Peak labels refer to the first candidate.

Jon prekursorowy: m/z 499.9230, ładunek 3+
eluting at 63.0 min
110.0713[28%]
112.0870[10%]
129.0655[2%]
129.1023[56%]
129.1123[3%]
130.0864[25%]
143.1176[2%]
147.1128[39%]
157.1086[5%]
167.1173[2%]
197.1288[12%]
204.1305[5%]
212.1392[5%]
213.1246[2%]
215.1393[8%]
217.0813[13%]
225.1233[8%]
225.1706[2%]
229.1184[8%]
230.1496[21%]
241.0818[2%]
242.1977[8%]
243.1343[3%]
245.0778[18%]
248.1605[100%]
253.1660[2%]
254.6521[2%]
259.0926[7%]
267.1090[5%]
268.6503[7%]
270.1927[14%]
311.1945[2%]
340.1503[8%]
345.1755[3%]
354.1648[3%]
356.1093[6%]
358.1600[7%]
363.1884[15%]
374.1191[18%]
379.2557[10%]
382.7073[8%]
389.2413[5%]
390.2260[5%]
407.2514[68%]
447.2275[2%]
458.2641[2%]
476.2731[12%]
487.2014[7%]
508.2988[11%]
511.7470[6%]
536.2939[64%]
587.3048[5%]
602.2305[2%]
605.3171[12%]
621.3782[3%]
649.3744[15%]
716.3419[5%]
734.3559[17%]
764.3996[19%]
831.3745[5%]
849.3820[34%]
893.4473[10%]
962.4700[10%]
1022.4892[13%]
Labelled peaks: 147.11 [y1 +K], 248.16 [y2 +T], 363.19 [y3 +D], 476.27 [y4 +L], 605.32 [y5 +E], 734.36 [y6 +E], 849.38 [y7 +D], 962.47 [y8 +I], 270.19 [b2 +RI], 407.25 [b3 +H], 204.13 [b3(2+)], 536.29 [b4 +E], 268.65 [b4(2+)], 649.37 [b5 +I], 764.40 [b6 +D], 382.71 [b6(2+)], 893.45 [b7 +E], 447.23 [b7(2+)], 1022.49 [b8 +E], 511.75 [b8(2+)], 129.10 [y1-H2O], 130.09 [y1-NH3], 230.15 [y2-H2O], 345.18 [y3-H2O], 458.26 [y4-H2O], 587.30 [y5-H2O], 716.34 [y6-H2O], 831.37 [y7-H2O], 253.17 [b2-NH3], 389.24 [b3-H2O], 390.23 [b3-NH3], 129.11 [a1], 242.20 [a2], 379.26 [a3], 508.30 [a4], 215.14 [internal-EI-CO], 217.08 [internal-DT], 225.12 [internal-EI-H2O], 229.12 [internal-ID], 241.08 [internal-EE-H2O], 243.13 [internal-EI], 245.08 [internal-DE], 259.09 [internal-EE], 267.11 [internal-HE], 340.15 [internal-EID-H2O], 356.11 [internal-DEE-H2O], 358.16 [internal-EID], 374.12 [internal-DEE], 487.20 [internal-EIDE], 110.07 [imm H], 112.09 [imm R-NH3]
Assignment: RIHEIDEELDTK
Reliability: 0.99
Formula: C63H104N18O24; Monoisotopic mass: 1496.7471 Da; Precursor neutral mass: 1496.747 Da; Order not shown by the fragments: R1-I2

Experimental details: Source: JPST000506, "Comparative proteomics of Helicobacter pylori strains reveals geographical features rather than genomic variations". Experimental condition: organism: Helicobacter pylori. Proteins were cut into peptides with trypsin.